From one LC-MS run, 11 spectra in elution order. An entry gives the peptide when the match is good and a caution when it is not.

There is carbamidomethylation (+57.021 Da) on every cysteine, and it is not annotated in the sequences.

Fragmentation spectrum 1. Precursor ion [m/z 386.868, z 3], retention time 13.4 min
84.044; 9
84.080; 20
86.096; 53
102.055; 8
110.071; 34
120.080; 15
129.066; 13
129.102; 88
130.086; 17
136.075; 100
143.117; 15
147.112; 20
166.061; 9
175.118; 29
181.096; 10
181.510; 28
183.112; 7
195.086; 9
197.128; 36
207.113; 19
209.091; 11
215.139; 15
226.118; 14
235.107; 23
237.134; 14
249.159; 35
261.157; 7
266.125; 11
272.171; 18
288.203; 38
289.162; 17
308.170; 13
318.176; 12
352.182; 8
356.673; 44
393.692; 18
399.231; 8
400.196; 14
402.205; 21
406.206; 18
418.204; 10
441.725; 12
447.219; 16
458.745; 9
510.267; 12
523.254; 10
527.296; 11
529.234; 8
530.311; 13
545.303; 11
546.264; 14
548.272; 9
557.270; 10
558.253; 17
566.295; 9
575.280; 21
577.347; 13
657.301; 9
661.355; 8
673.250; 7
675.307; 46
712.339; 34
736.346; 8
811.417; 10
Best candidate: LYAVHQEGNK - 99%
Intensity explained: 50% | Order not fixed by the main ion series: none
Matched peaks: imm. E-H2O = 84.04 | imm. K-NH3 = 84.08 | imm. L/I = 86.10 | imm. E = 102.06 | imm. H = 110.07 | y(1)-H2O = 129.10 | y(1)-NH3 = 130.09 | imm. Y = 136.08 | y(1) = 147.11 | a(2) = 249.16 | y(2) = 261.16 | int AVH = 308.17 | y(3) = 318.18 | y(6)++ = 356.67 | y(7)++ = 406.21 | y(8)++ = 441.73 | y(4) = 447.22 | y(9)++ = 523.25 | y(5)-H2O = 557.27 | y(5)-NH3 = 558.25 | y(5) = 575.28 | y(6) = 712.34 | y(7) = 811.42

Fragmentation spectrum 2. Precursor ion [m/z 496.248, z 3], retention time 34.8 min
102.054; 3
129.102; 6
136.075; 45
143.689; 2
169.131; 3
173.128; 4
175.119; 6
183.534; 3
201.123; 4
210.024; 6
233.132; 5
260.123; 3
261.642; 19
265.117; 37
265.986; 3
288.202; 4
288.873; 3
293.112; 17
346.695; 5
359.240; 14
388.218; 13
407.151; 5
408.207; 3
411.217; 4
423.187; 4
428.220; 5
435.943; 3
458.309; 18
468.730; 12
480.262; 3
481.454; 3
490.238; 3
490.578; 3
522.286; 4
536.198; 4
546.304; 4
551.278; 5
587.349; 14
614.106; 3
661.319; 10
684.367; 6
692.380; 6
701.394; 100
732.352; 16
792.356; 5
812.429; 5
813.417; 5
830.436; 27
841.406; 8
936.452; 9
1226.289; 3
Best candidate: HRLDLGEDYPSGK - 90%
Intensity explained: 26% | Order not fixed by the main ion series: H1-D4, L5-G6, P10-K13
Matched peaks: imm. E = 102.05 | y(1)-H2O = 129.10 | imm. Y = 136.08 | b(4)++ = 261.64 | b(6)++ = 346.70 | y(4) = 388.22 | b(7)++ = 411.22 | b(8)++ = 468.73 | parent-H2O+++ = 490.24 | parent-NH3+++ = 490.58 | y(5) = 551.28 | b(6) = 692.38 | b(8) = 936.45

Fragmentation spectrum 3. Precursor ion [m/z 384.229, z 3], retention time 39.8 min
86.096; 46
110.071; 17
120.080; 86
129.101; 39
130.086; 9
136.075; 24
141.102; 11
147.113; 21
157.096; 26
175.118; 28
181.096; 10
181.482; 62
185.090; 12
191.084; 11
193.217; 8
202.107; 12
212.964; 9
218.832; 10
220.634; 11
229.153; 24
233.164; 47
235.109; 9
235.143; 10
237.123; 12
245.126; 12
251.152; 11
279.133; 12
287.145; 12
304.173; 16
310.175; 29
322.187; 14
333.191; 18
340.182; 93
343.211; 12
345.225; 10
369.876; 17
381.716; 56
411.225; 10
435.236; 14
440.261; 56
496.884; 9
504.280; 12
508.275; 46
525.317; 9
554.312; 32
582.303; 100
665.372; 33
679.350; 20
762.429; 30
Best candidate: LFKPPQPPAR - 99%
Intensity explained: 35% | Order not fixed by the main ion series: L1-K3, P5-Q6, P8-A9
Matched peaks: imm. L/I = 86.10 | imm. F = 120.08 | y(1) = 175.12 | y(4)++ = 220.63 | a(2) = 233.16 | b(4)-NH3++ = 235.14 | y(6)++ = 333.19 | y(3) = 343.21 | y(7)++ = 381.72 | y(4) = 440.26 | y(6) = 665.37 | y(7) = 762.43

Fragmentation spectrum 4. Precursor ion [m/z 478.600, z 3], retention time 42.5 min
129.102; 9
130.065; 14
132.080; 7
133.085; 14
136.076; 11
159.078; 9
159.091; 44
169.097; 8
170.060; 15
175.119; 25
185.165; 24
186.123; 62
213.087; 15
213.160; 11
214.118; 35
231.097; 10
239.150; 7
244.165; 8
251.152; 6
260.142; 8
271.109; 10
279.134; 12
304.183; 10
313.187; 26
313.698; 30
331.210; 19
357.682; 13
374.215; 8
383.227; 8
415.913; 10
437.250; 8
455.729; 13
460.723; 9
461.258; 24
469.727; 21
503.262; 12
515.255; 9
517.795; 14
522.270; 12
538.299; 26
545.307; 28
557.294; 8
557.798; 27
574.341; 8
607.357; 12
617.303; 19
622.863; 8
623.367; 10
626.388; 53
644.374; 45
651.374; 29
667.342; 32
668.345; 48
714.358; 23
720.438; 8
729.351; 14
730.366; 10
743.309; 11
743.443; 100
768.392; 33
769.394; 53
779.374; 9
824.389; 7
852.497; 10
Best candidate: KIHIDLPNEQAR - 90%
Intensity explained: 11% | Order not fixed by the main ion series: K1-D5, Q10-A11
Matched peaks: y(1) = 175.12 | b(5)++ = 304.18 | y(6)++ = 357.68 | y(3) = 374.22 | y(4) = 503.26 | b(9)-NH3++ = 522.27 | b(5) = 607.36 | y(5) = 617.30 | y(6) = 714.36 | b(6) = 720.44
Probable co-eluting peptide: NVVVVDGVR/2 at m/z 478.78, with b(2) = 214.12 | b(3) = 313.19 | y(3) = 331.21 | y(5) = 545.31 | y(6) = 644.37 | y(7) = 743.44

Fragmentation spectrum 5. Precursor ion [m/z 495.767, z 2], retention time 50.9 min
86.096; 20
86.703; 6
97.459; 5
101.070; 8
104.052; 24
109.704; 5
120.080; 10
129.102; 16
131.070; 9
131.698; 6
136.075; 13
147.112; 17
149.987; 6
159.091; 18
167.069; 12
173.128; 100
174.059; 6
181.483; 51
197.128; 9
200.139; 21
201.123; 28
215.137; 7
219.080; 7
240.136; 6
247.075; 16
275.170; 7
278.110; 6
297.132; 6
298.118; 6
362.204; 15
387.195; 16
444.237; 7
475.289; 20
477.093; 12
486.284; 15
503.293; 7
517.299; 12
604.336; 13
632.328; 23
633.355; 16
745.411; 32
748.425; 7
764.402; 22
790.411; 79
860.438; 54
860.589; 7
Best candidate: TVWEISQK - 99%
Intensity explained: 44% | Order not fixed by the main ion series: T1-V2
Matched peaks: imm. L/I = 86.10 | imm. Q = 101.07 | y(1)-H2O = 129.10 | y(1) = 147.11 | imm. W = 159.09 | a(2) = 173.13 | b(2) = 201.12 | y(2) = 275.17 | y(3) = 362.20 | b(3) = 387.20 | y(4) = 475.29 | y(5) = 604.34 | y(6) = 790.41
Probable co-eluting peptide: MDLDEQLK/2 at m/z 496.24, with b(2) = 247.08 | y(4) = 517.30 | y(5) = 632.33 | y(6) = 745.41 | y(7) = 860.44

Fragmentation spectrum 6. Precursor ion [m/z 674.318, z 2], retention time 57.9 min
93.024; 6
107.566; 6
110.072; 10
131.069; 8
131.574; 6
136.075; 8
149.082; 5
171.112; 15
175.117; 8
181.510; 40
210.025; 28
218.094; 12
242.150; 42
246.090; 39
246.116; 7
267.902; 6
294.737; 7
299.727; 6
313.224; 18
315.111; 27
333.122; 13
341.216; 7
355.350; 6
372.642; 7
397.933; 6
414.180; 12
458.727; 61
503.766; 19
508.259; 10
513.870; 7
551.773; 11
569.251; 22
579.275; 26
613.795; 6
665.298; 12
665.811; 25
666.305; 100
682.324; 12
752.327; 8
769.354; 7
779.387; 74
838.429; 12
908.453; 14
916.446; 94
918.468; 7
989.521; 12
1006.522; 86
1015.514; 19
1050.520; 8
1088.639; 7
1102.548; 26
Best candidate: NMSVHLSPCFR - 99%
Intensity explained: 59% | Order not fixed by the main ion series: N1-M2, P8-F10
Matched peaks: imm. H = 110.07 | y(1) = 175.12 | a(2) = 218.09 | b(2) = 246.09 | b(3)-H2O = 315.11 | b(3) = 333.12 | b(4)-H2O = 414.18 | y(7)++ = 458.73 | y(8)++ = 508.26 | y(9)++ = 551.77 | b(5) = 569.25 | y(4) = 579.28 | b(6)-NH3 = 665.30 | parent-NH3++ = 665.81 | y(5) = 666.31 | b(6) = 682.32 | y(6) = 779.39 | y(7) = 916.45 | y(8) = 1015.51 | y(9) = 1102.55

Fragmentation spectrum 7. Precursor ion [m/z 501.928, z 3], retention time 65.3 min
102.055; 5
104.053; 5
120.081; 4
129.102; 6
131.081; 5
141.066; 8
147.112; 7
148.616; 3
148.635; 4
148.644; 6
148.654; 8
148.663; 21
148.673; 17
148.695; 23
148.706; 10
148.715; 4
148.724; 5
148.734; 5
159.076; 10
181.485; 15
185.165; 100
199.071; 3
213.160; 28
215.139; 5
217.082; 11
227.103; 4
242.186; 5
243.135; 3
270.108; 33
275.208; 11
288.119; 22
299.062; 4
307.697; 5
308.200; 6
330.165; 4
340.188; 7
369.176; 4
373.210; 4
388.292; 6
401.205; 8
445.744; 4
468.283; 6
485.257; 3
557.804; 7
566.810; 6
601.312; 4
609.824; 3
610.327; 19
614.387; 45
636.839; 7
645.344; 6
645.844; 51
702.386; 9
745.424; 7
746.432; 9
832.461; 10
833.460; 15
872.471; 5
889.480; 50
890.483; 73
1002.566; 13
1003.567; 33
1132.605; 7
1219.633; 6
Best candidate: ELELLGGWTDDKK - 90%
Intensity explained: 8% | Order not fixed by the main ion series: E1-L2, L5-D11
Matched peaks: a(1) = 102.06 | y(1)-H2O = 129.10 | y(1) = 147.11 | a(2) = 215.14 | b(2) = 243.14 | y(2) = 275.21 | y(3)-NH3 = 373.21 | b(4) = 485.26 | y(10)-H2O++ = 557.80 | y(10)++ = 566.81 | y(10) = 1132.61
Probable co-eluting peptide: VIASELGSMPELKK/3 at m/z 501.28, with b(2) = 213.16 | y(3) = 388.29 | y(5) = 614.39 | y(7) = 832.46 | y(8) = 889.48 | y(9) = 1002.57

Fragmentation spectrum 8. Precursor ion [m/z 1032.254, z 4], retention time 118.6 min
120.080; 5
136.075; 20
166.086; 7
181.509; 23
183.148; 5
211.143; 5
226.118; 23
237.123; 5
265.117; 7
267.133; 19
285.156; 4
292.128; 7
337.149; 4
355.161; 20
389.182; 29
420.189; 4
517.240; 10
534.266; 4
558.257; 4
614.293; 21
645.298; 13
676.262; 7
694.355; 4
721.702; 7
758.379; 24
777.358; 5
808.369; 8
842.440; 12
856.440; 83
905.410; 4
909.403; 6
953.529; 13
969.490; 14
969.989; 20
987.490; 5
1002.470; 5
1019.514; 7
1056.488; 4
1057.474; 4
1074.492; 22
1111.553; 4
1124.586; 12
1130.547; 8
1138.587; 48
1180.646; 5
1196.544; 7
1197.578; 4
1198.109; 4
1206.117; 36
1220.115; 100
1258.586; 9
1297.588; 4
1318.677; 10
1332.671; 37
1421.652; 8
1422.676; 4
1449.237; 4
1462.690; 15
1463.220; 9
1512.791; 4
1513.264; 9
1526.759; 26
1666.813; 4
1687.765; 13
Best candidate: RIGRFGYGYGPYQPVPEQPLYPQPYQPQYQQYTF - 90%
Intensity explained: 71% | Order not fixed by the main ion series: R1-Y12, P14-V15, P16-E17, Q18-P19, P22-Q23, P24-Q26, P27-Q30, Q31-Y32
Matched peaks: imm. F = 120.08 | imm. Y = 136.08 | y(1) = 166.09 | int PL-CO = 183.15 | int PL = 211.14 | int QP = 226.12 | int YT-CO = 237.12 | int YT = 265.12 | y(2) = 267.13 | int YQ = 292.13 | int PEQ-H2O = 337.15 | int PEQ = 355.16 | int PYQ = 389.18 | int QYQ = 420.19 | int QPYQ = 517.24 | y(4) = 558.26 | int PQPYQ = 614.29 | int PQYQQ = 645.30 | b(12)++ = 694.36 | b(19)+++ = 721.70 | b(13)++ = 758.38 | int PYQPQY = 777.36 | int PQYQQY = 808.37 | b(15)++ = 856.44 | b(17)++ = 969.49 | b(17)++ M+1 = 969.99 | y(8)-H2O = 1056.49 | y(8)-NH3 = 1057.47 | y(8) = 1074.49 | b(20)++ = 1138.59 | b(21)++ = 1220.12 | b(23)++ = 1332.67 | b(26)++ = 1526.76 | y(13) = 1687.77

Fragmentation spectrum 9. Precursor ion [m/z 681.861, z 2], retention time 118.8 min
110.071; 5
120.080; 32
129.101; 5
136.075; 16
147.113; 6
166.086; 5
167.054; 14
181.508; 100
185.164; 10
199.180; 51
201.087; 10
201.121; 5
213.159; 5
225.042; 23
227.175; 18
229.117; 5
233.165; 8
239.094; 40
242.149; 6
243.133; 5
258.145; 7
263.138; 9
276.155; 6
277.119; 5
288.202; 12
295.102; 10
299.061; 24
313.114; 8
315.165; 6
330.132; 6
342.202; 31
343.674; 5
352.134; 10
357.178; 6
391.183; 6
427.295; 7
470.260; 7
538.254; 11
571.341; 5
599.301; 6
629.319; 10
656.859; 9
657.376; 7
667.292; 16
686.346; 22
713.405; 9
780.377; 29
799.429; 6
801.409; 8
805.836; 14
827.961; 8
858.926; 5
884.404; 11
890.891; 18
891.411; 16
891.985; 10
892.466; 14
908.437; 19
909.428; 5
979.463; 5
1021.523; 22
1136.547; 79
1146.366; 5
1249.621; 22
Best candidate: ILDLQLEFDEK - 99%
Intensity explained: 45% | Order not fixed by the main ion series: none
Matched peaks: imm. F = 120.08 | y(1)-H2O = 129.10 | y(1) = 147.11 | a(2) = 199.18 | int LD-CO = 201.12 | b(2) = 227.18 | int LD = 229.12 | int LQ = 242.15 | int LE = 243.13 | y(2)-H2O = 258.15 | y(2) = 276.16 | int EF = 277.12 | b(3) = 342.20 | int DLQ = 357.18 | y(3) = 391.18 | int LDLQ = 470.26 | y(4) = 538.25 | y(5) = 667.29 | y(6) = 780.38 | y(7)-NH3 = 891.41 | y(7) = 908.44 | y(8) = 1021.52 | y(9) = 1136.55 | y(10) = 1249.62

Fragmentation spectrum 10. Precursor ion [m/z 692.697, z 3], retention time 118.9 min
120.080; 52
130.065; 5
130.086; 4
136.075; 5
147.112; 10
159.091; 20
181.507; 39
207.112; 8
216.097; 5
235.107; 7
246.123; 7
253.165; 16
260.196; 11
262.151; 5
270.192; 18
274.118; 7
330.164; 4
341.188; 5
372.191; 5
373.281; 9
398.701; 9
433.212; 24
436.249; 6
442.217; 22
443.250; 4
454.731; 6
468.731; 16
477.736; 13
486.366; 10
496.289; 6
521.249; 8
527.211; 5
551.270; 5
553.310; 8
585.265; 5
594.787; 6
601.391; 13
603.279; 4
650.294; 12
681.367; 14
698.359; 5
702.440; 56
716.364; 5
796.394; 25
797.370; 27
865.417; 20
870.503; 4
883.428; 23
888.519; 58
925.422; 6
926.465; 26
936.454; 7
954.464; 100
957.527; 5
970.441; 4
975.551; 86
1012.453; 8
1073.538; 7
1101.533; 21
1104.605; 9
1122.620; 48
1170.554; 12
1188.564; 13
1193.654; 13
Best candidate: none found

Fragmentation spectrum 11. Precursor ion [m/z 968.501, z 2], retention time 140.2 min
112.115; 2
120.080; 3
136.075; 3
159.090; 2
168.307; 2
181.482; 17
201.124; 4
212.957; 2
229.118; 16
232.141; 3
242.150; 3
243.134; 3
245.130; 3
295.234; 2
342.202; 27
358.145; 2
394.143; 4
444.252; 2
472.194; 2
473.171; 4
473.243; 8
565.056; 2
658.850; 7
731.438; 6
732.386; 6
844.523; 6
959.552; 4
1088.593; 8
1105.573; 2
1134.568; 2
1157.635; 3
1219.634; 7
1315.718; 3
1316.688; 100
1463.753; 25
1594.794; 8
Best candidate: DLLMFPMEDISISVIGR - 99%
Intensity explained: 81% | Order not fixed by the main ion series: D1-L2, S11-I15, G16-R17
Matched peaks: imm. F = 120.08 | a(2) = 201.12 | b(2) = 229.12 | y(2) = 232.14 | int LM = 245.13 | b(3) = 342.20 | int PME = 358.15 | int PMED = 473.17 | b(4) = 473.24 | y(12)++ = 658.85 | y(7) = 731.44 | y(13)++ = 732.39 | y(8) = 844.52 | y(9) = 959.55 | y(10) = 1088.59 | y(11) = 1219.63 | y(12) = 1316.69 | y(13) = 1463.75 | y(14) = 1594.79

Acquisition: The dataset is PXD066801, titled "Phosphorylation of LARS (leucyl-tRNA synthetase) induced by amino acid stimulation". The specimen is from Homo sapiens. The sample: strain: HEK293T; material: cells; genotype: overexpression of FLAG-tagged LARS; extract: anti-FLAG affinity purification, in-gel digest of LARS band. The protein sample was treated with trypsin for digestion. Measured on Orbitrap Eclipse.